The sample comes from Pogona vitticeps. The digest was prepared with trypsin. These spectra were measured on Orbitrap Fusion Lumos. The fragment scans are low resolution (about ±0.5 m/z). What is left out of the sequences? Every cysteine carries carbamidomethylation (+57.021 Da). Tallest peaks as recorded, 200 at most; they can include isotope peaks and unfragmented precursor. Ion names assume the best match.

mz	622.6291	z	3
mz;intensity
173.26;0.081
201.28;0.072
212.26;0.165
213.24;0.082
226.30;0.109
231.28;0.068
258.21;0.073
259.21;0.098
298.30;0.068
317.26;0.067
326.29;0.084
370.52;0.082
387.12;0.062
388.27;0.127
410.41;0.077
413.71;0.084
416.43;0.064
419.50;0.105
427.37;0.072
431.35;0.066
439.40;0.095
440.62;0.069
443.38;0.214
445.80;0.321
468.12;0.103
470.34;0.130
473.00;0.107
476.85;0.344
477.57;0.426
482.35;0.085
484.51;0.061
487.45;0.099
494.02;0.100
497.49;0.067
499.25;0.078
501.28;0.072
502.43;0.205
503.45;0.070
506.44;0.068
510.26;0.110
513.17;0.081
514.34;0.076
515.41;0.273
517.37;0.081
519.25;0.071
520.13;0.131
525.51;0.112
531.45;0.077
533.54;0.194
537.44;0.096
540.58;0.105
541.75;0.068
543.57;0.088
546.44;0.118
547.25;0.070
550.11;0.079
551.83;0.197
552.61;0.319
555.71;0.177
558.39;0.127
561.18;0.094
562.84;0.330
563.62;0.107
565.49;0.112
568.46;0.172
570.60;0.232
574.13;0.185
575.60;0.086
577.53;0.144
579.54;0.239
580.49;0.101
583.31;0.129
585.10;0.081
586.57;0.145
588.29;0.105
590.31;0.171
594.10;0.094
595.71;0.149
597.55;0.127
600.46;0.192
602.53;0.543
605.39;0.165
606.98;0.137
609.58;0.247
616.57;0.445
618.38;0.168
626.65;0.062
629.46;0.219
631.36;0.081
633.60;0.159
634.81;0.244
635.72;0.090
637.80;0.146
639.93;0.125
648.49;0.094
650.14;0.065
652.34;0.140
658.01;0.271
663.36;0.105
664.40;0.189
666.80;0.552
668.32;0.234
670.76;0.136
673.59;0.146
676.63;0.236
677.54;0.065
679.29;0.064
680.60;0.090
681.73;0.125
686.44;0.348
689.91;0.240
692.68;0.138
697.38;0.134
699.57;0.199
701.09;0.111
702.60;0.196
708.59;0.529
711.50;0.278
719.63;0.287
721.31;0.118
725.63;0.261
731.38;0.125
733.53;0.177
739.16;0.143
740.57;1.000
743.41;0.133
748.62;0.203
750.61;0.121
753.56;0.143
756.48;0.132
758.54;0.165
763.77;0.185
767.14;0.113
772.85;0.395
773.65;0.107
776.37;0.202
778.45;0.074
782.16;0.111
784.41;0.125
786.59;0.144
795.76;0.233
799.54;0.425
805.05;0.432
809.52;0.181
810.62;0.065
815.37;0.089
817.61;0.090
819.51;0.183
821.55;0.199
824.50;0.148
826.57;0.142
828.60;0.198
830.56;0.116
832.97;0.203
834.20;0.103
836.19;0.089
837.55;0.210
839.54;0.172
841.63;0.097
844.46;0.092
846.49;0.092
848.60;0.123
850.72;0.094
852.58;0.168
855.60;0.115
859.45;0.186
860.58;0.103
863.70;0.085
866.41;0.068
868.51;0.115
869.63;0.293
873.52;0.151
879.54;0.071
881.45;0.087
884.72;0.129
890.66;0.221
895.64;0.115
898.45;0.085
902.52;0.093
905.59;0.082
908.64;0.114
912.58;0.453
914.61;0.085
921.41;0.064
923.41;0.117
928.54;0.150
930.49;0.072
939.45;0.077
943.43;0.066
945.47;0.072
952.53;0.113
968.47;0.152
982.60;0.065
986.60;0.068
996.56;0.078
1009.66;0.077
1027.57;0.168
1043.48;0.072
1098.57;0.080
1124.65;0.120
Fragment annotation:
445.80	y_7^2+
502.43	y_8^2+
551.83	y_9^2+
602.53	y_10^2+
666.80	y_11^2+
740.57	y_12^2+
805.05	y_13^2+
869.63	y_14^2+
258.21	b_3
387.12	b_4
663.36	b_6
846.49	b_15^2+
616.57	precursor-H2O^3+
Proposed sequence: GAEEM(ox)ETVIPTDVM(ox)RR
Estimated confidence: 99%
Error: -0.2 ppm | Share of listed intensity explained: 14% | Bonds covered: 9 of 15 | From protein: protein deglycase (PARK7, A0A6J0U6X8) | Taxon: Pogona vitticeps